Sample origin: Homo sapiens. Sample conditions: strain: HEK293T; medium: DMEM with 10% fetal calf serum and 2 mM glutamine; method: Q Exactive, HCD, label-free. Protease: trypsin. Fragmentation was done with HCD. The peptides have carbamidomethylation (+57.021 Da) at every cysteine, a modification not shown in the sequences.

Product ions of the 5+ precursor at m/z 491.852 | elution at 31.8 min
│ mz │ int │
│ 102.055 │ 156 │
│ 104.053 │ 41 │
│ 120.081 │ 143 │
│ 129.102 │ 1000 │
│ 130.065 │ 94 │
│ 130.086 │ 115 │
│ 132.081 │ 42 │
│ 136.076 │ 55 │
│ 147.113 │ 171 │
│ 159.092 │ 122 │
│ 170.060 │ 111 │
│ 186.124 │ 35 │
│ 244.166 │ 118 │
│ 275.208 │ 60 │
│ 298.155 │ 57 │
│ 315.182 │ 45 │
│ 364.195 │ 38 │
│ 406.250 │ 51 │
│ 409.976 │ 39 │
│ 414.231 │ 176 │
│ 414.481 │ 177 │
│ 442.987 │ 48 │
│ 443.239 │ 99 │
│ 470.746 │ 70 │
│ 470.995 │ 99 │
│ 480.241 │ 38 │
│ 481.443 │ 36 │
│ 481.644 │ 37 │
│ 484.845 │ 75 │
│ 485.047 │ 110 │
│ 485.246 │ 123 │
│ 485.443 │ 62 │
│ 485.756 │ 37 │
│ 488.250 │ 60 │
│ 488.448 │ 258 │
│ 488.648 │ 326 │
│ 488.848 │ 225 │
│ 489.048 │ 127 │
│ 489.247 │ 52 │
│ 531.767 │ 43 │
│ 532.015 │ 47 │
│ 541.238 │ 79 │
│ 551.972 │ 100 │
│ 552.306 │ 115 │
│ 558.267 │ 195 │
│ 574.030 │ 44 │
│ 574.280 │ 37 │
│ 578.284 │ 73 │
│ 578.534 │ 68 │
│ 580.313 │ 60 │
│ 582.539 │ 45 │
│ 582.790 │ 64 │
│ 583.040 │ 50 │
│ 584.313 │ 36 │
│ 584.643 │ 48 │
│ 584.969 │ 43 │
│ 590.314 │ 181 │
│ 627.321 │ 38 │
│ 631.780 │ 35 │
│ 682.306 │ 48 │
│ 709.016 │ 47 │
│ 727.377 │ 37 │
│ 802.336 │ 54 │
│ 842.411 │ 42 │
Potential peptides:
  KWQDEDGKKQLEKDFSSMKK (prob. 0.99)
Calculated monoisotopic mass: 2454.2213 Da
Explained intensity: 63%
Neutral mass: 2454.224 Da
Order not shown by the fragments: K1-W2, G7-E12
Ions assigned: 147.11 y1+; 275.21 y2+; 406.25 y3+; 580.31 y5+; 727.38 y6+; 364.20 y6++; 842.41 y7+; 485.76 y8++; 551.97 y14+++; 590.31 y15+++; 315.18 b2+; 443.24 b3+; 558.27 b4+; 802.34 b6+; 129.10 y1-H2O+; 130.09 y1-NH3+; 298.16 b2-NH3+; 541.24 b4-NH3+; 488.25 p-H2O^5; 488.45 p-NH3^5; 102.06 Imm-E; 104.05 Imm-M; 120.08 Imm-F; 159.09 Imm-W; 488.65 p-NH3^5 iso1; 488.85 p-NH3^5 iso2; 489.05 p-NH3^5 iso3; 552.31 y14+++ iso1